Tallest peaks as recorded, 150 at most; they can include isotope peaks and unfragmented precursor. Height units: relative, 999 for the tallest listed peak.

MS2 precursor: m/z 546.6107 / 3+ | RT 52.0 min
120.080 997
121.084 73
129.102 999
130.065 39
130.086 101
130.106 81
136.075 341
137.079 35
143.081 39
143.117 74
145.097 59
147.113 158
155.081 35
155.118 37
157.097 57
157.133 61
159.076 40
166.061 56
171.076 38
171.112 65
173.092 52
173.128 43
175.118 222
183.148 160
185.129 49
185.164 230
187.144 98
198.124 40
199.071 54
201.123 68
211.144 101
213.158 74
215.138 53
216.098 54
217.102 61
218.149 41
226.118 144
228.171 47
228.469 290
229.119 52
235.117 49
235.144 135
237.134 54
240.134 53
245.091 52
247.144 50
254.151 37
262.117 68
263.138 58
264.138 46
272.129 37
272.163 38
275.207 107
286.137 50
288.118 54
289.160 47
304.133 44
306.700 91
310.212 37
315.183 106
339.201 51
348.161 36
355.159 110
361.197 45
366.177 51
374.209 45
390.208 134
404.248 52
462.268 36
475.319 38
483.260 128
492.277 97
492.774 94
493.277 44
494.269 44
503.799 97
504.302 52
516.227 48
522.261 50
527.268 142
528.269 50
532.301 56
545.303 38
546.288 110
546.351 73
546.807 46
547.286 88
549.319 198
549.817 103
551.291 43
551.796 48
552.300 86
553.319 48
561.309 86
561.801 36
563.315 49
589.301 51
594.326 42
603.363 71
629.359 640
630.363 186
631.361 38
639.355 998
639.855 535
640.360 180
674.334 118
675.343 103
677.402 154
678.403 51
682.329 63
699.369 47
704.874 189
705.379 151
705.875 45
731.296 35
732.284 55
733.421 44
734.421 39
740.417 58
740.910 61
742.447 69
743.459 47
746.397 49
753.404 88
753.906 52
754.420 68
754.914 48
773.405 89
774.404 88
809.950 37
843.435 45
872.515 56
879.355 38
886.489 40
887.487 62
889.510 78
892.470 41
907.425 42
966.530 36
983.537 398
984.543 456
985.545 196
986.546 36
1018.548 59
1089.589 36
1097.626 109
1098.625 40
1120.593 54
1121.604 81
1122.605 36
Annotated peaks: 129.102 = y1-H2O; 120.080 = imm F; 629.359 = y5; 630.363 = y5 isotope; 147.113 = y1; 355.159 = PQE internal; 275.207 = y2; 315.183 = y5^2+; 130.086 = y1-NH3; 130.106 = y1-H2O isotope; 889.510 = y7; 121.084 = imm F isotope; 742.447 = y6; 262.117 = b2; 1018.548 = y8; 532.301 = y4; 732.284 = b7-NH3; 288.118 = TDA internal; 404.248 = y3; 245.091 = b2-NH3; 339.201 = IPQ internal; 879.355 = b8-NH3; 631.361 = y5 2nd isotope; 1089.589 = y9; 731.296 = b7-H2O
Candidates:
1. FNTDAAEFIPQEKK, 99%
PTMs: none
Chemical formula: C74H112N18O24
Theoretical neutral mass: 1636.8097 Da
Error: +0.4 ppm
Cleavages seen: 10 of 13
Protein: Transcriptional repressor NF-X1 (NFX1, Q12986)
Residues: 13-26
Protein's organism: Homo sapiens
Residues whose order the peaks leave open: F1-N2, T3-A5
Likely also present: KYVATLGVEVHPLVFHTNR (4+), giving 175.118 = y1; 289.160 = y2; 390.208 = y3; 462.268 = b4; 527.268 = y4; 563.315 = b5; 674.334 = y5; 733.421 = b7; 773.405 = y6; 886.489 = y7; 983.537 = y8; 1120.593 = y9

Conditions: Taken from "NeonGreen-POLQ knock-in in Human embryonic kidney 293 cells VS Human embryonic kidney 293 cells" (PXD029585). The biological material was derived from Homo sapiens. The sample: strain: HEK-293T; material: nuclear extract; extract: mNeonGreen-Trap immunoprecipitation. Peptides were generated by digestion with trypsin. Mass spectrometer Orbitrap Exploris 480, fragmentation HCD.